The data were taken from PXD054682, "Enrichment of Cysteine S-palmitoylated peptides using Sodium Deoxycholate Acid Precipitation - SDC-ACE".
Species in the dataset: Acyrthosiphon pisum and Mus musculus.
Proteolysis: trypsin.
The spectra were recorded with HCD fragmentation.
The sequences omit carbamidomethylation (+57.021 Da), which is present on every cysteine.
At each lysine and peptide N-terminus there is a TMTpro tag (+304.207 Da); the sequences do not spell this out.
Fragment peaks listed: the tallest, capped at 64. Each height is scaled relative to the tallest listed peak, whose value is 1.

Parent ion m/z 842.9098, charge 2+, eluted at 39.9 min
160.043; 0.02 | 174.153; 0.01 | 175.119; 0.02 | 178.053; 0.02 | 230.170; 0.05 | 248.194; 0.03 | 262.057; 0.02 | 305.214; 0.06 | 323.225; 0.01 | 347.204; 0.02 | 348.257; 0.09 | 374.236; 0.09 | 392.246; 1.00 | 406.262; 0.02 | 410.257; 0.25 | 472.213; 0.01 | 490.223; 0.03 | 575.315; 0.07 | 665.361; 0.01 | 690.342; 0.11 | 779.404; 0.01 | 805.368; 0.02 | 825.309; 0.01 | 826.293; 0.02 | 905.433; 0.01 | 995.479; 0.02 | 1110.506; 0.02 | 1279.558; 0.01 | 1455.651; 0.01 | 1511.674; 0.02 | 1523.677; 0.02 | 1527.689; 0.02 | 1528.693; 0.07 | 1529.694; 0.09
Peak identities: 175.119 = y1 +R, 347.204 = y3 +TA, 575.315 = y5 +VE, 690.342 = y6 +D, 805.368 = y7 +N[Deamidated], 1279.558 = y11, 406.262 = b1 +T, 665.361 = b3 +MQ, 779.404 = b4 +N, 995.479 = b6 +TN[Deamidated], 1110.506 = b7 +D, 305.214 = intact tag
Best match: TMQNTN[Deamidated]DVETAR [strong]
Modifications: deamidation on N6
Calculated mass: 1683.8059 Da
Mass error: -0.5 ppm
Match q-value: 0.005
From protein: Catenin beta-1 (Ctnnb1, Q02248)
Residues: 201-212
Organism: Mus musculus
Residues whose order the peaks leave open: M2-Q3, V8-E9, T10-A11